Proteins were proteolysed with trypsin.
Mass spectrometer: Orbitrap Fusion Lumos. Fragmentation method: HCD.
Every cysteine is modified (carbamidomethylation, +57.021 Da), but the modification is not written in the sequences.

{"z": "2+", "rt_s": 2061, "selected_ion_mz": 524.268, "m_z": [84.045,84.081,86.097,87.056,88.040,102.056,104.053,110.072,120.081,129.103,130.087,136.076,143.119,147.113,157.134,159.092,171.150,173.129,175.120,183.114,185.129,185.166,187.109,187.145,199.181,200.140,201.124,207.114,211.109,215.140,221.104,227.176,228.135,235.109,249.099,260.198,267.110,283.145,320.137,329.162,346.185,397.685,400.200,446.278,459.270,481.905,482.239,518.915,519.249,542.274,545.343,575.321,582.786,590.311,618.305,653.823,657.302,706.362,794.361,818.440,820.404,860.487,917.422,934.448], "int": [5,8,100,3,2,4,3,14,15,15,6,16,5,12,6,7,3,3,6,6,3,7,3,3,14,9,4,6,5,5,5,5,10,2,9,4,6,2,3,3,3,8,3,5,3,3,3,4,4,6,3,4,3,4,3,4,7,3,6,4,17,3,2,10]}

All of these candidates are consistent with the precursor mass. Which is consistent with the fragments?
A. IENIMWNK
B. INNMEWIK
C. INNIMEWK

Option B: INNMEWIK.

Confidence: 99%
Peak labels:
| m/z | ion |
|---|---|
| 84.045 | E-H2O immonium |
| 84.081 | K-NH3 immonium |
| 86.097 | L/I immonium |
| 87.056 | N immonium |
| 102.056 | E immonium |
| 104.053 | M immonium |
| 129.103 | y1-H2O |
| 130.087 | y1-NH3 |
| 147.113 | y1 |
| 159.092 | W immonium |
| 200.140 | a2 |
| 211.109 | b2-NH3 |
| 228.135 | b2 |
| 260.198 | y2 |
| 446.278 | y3 |
| 575.321 | y4 |
| 706.362 | y5 |
| 820.404 | y6 |
| 917.422 | y7-NH3 |
| 934.448 | y7 |